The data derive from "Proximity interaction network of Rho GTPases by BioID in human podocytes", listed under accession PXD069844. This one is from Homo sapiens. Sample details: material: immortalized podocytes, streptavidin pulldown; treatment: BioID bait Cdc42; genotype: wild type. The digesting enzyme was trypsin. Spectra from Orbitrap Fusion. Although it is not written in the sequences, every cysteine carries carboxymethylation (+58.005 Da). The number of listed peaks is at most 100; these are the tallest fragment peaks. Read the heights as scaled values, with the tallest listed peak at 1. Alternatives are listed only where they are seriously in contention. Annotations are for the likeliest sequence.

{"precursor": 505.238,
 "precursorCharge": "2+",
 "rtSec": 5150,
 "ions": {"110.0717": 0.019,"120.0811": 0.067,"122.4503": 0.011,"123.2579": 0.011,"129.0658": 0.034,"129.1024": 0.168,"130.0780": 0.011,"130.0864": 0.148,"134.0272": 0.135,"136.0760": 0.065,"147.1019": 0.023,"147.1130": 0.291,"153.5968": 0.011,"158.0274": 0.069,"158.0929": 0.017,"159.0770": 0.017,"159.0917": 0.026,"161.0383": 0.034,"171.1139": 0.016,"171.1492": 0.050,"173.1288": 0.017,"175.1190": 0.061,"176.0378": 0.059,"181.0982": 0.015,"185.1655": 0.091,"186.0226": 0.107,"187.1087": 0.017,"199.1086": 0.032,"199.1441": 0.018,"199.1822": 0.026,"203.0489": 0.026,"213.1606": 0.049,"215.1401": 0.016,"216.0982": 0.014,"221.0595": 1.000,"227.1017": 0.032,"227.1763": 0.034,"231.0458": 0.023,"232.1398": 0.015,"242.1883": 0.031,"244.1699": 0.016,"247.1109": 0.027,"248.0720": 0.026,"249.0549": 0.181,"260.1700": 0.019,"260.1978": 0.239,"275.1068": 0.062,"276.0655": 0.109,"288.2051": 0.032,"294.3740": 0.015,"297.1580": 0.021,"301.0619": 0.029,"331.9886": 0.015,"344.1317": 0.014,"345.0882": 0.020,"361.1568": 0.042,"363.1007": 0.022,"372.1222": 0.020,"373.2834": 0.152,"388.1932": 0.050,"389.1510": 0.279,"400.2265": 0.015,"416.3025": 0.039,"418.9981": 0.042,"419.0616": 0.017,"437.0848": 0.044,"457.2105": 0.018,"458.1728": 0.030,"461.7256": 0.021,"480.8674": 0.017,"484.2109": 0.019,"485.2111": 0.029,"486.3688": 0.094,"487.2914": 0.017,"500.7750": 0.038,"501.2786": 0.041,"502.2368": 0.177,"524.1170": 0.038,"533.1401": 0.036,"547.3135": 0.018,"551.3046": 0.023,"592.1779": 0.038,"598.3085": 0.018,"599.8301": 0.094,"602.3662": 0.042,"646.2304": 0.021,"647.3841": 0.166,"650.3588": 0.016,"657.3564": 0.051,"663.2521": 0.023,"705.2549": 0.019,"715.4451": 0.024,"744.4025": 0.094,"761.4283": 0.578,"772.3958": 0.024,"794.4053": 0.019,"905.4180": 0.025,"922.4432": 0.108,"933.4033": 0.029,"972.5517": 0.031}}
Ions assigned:
y1-H2O 129.1024
y1-NH3 130.0864
y1 147.1130
int(LL-CO) 199.1822
a2 221.0595
int(LL) 227.1763
b2-H2O 231.0458
y2-H2O 242.1883
int(CL-CO) 247.1109
int(CN-CO) 248.0720
b2 249.0549
y2 260.1978
int(CL) 275.1068
int(CN) 276.0655
b3-H2O 345.0882
b3 363.1007
y3 373.2834
int(CLL) 388.1932
int(NCL) 389.1510
int(CNC) 437.0848
y7 2+ 461.7256
y4 486.3688
int(CLLL) 501.2786
int(NCLL) 502.2368
b4 524.1170
y5 647.3841
y6-NH3 744.4025
y6 761.4283
y7-NH3 905.4180
y7 922.4432
Best match: SCNCLLLK, probability 99%
Mods: only the fixed ones
Molecular formula: C41H72N10O15S2
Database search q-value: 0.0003
Protein match: Alpha-enolase (ENO1, P06733)
Position in protein: 336-343
Taxon: Homo sapiens
Observed mass: 1008.461 Da